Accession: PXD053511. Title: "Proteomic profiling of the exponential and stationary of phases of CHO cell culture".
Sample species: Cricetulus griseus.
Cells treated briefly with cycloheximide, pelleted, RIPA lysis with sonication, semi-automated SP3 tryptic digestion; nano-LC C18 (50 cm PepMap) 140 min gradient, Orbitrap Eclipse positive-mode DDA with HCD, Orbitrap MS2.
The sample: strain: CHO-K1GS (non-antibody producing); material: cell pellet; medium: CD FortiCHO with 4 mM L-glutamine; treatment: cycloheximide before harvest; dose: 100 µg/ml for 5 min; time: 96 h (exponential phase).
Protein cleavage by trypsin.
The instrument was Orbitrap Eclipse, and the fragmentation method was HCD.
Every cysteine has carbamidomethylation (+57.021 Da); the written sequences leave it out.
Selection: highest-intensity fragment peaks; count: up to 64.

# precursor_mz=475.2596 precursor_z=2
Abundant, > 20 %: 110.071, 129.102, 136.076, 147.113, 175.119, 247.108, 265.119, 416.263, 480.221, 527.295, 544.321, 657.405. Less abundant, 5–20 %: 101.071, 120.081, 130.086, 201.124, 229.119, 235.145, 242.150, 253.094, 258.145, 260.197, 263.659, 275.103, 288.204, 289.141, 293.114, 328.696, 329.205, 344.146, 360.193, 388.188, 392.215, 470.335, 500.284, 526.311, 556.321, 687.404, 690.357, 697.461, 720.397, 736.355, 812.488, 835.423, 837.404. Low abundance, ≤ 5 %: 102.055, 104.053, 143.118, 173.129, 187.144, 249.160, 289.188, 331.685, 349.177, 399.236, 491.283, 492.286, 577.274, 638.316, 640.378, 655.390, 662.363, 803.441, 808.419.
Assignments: 101.07: Imm-Q; 102.06: a1; 136.08: Imm-Y; 175.12: y1; 242.15: internal IQ; 265.12: a2; 275.10: b2-H2O; 288.20: y2; 293.11: b2; 329.21: y5^2; 388.19: b3-H2O; 399.24: y3-NH3; 416.26: y3; 526.31: y4-H2O; 527.30: y4-NH3; 544.32: y4; 640.38: y5-NH3; 657.41: y5; 803.44: y6-NH3
Proposed sequence: EYIQQLR
Conf.: 0.99
Molecular formula: C42H68N12O13
Explained intensity: 50%
Cleavages seen: 5 of 6
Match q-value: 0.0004
Observed mass: 948.505 Da
Order not fixed by the main ion series: E1-Y2
Likely also present: HDLNPLIK (2+), giving 147.11: y1; 253.09: b2; 260.20: y2; 470.34: y4; 480.22: b4; 577.27: b5; 690.36: b6; 697.46: y6; 812.49: y7